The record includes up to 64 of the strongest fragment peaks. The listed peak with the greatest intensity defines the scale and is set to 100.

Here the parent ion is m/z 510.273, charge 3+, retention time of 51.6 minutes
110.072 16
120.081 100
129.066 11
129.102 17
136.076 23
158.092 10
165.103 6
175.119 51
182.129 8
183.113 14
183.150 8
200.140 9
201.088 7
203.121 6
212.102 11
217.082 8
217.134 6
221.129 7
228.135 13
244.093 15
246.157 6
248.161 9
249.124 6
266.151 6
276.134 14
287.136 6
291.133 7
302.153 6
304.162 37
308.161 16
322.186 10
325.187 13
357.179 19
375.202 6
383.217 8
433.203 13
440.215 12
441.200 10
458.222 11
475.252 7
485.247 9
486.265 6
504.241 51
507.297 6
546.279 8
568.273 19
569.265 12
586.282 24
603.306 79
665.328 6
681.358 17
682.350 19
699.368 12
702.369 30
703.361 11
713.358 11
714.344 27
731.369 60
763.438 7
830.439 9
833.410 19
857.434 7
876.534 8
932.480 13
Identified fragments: 175.119 = y1; 304.162 = y2; 433.203 = y3; 504.241 = y4; 603.306 = y5; 731.369 = y6; 830.439 = y7; 458.222 = b4; 586.282 = b5; 699.368 = b6; 158.092 = y1-NH3; 287.136 = y2-NH3; 713.358 = y6-H2O; 714.344 = y6-NH3; 357.179 = y6-H2O++; 212.102 = b2-H2O; 325.187 = b3-H2O; 440.215 = b4-H2O; 441.200 = b4-NH3; 568.273 = b5-H2O; 681.358 = b6-H2O; 200.140 = internal VQ-CO; 201.088 = internal AE; 228.135 = internal VQ; 244.093 = internal DQ
Interpretation: QTLDQLVQVAEER, probability 99%
Formula: C64H109N19O24 | Bonds covered: 9 of 12 | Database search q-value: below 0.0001 | Source protein: Tetratricopeptide repeat protein (OGH68_25280, A0ABY6IBT1) | Position in protein: 148-160 | Stretches of unproven order: Q1-D4
Likely interfering peptide: NPLFQVMVGYHAR/3 at m/z 511.27, with 246.157 = y2; 383.217 = y3; 546.279 = y4; 702.369 = y6; 833.410 = y7; 932.480 = y8

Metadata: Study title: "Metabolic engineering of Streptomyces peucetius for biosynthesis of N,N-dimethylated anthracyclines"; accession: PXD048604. The sample was sourced from Streptomyces peucetius subsp. caesius. Protein cleavage by trypsin. MS instrument: Q Exactive HF | fragmentation: HCD.